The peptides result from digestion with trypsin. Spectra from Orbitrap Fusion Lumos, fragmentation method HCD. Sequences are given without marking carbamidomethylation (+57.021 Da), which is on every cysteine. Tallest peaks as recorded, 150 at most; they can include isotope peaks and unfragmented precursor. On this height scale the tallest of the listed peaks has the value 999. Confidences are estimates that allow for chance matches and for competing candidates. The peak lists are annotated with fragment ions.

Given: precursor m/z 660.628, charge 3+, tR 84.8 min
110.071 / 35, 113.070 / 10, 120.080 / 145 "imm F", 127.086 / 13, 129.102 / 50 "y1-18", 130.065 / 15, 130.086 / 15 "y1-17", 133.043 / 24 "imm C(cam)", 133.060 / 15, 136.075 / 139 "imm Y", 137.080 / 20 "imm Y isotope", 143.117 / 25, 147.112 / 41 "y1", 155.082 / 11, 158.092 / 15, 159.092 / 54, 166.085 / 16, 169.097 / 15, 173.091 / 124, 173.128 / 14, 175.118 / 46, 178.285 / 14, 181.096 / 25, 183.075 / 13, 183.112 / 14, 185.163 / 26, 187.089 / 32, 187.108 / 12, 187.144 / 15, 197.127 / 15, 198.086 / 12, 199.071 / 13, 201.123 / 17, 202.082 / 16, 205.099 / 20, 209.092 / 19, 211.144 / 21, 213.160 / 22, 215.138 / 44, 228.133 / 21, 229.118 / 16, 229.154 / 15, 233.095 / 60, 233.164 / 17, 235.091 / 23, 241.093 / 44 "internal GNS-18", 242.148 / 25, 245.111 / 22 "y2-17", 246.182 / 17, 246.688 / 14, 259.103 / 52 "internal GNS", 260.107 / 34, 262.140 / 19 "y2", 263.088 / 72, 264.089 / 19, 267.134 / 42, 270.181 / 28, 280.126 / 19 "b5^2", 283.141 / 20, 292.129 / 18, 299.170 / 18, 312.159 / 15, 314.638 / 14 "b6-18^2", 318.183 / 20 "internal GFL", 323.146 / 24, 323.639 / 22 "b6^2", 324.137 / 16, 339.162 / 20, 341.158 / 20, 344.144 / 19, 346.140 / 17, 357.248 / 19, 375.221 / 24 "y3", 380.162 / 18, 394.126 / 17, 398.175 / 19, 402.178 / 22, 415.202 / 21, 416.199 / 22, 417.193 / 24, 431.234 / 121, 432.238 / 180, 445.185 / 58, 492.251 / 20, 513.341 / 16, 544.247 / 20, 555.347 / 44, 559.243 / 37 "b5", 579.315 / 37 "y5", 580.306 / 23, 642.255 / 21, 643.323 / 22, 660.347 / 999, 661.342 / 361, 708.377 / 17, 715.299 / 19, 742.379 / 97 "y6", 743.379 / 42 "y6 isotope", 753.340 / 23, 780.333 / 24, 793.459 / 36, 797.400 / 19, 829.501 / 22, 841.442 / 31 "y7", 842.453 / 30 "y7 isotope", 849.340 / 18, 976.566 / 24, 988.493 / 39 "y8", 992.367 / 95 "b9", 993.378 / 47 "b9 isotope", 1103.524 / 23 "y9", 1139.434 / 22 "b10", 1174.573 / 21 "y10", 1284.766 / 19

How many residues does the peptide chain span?
It has 17 residues.

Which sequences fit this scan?
RACGNSCADFVYGFLDK
Probability: 99%

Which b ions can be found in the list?
b5, b6, b9 and b10.

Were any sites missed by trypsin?
1, namely after R1.

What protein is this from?
Serine/threonine-protein kinase STN7, chloroplastic (STN7, Q9S713), residues 185 to 201; number of other genes with the same peptide: 1.